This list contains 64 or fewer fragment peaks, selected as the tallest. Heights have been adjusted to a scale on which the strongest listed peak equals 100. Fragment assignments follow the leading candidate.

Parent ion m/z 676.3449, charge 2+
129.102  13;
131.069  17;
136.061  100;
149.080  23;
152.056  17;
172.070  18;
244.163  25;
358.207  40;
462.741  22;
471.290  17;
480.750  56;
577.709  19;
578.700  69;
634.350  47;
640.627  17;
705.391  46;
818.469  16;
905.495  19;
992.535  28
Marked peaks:
129.102: y1-H2O+
172.070: b2+
244.163: y2+
358.207: y3+
471.290: y4+
634.350: y5+
705.391: y6+
818.469: y7+
905.495: y8+
992.535: y9+
Candidate sequences:
1) GNTSSSIAYINPK (confidence 0.99)
Bonds covered: 9 of 12 | Protein: Ribosome-associated complex subunit SSZ1 (SSZ1, P38788) | Measured neutral mass: 1350.675 Da | Specificity: one end was not made by the enzyme | Residues whose order the peaks leave open: G1-N2, T3-S4, P12-K13

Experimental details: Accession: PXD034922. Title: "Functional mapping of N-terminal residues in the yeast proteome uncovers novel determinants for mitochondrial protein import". Sample from Saccharomyces cerevisiae. Sample conditions: strain: BY4741; material: cells; genotype: MAK3-protein A tagged; treatment: bait Mak3p (NatC); extract: IgG affinity purification of translating ribosomes (sel-TRAP). Cleavage enzyme: trypsin. The instrument was Q Exactive, and the fragmentation method was HCD.